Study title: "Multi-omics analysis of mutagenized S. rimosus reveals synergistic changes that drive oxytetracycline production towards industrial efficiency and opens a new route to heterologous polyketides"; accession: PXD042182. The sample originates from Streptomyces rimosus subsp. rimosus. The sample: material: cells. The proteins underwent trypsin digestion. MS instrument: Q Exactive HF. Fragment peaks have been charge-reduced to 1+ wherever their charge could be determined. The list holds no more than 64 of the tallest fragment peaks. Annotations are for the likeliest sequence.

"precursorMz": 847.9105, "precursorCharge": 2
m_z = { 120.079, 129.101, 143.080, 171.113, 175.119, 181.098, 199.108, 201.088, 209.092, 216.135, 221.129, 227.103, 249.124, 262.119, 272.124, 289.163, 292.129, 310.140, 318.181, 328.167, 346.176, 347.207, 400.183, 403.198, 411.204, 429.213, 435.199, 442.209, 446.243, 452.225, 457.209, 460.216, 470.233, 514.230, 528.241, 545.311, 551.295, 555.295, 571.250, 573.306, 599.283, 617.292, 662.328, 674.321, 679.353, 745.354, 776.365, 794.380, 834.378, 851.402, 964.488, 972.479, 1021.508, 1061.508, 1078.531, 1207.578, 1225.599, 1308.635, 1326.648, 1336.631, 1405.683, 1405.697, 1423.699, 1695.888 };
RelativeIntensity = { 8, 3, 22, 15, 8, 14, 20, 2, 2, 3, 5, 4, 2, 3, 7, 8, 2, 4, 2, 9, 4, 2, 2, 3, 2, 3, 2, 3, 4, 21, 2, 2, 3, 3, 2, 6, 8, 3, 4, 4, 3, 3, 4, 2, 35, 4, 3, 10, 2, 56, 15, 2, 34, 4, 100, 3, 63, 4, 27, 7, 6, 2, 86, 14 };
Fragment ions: 175.119 y1 | 289.163 y2 | 452.225 y3 | 551.295 y4 | 679.353 y5 | 794.380 y6 | 851.402 y7 | 964.488 y8 | 1021.508 y9 | 1078.531 y10 | 1225.599 y11 | 1326.648 y12 | 1423.699 y13 | 143.080 b2 | 272.124 b3 | 617.292 b6 | 674.321 b7 | 435.199 y3-NH3 | 662.328 y5-NH3 | 776.365 y6-H2O | 834.378 y7-NH3 | 1061.508 y10-NH3 | 1207.578 y11-H2O | 1308.635 y12-H2O | 1405.683 y13-H2O | 599.283 b6-H2O | 171.113 internal-GL | 181.098 internal-PT-H2O | 199.108 internal-PT | 201.088 internal-AE | 209.092 internal-EP-H2O | 221.129 internal-TF-CO | 227.103 internal-EP | 249.124 internal-TF | 262.119 internal-FGG | 328.167 internal-PTF-H2O | 346.176 internal-PTF | 400.183 internal-GDQV | 403.198 internal-PTFG | 573.306 internal-PTFGGL | 120.079 immonium F
Putative peptide: AAEPTFGGLGDQVYNR
Reliability: 99%
Mods: none; Molecular formula: C74H111N21O25; Theoretical neutral mass: 1693.8060 Da; Intensity explained: 89%; Bond coverage: 14 of 15; Organism: Streptomyces rimosus; Cleavage: one end was not made by the enzyme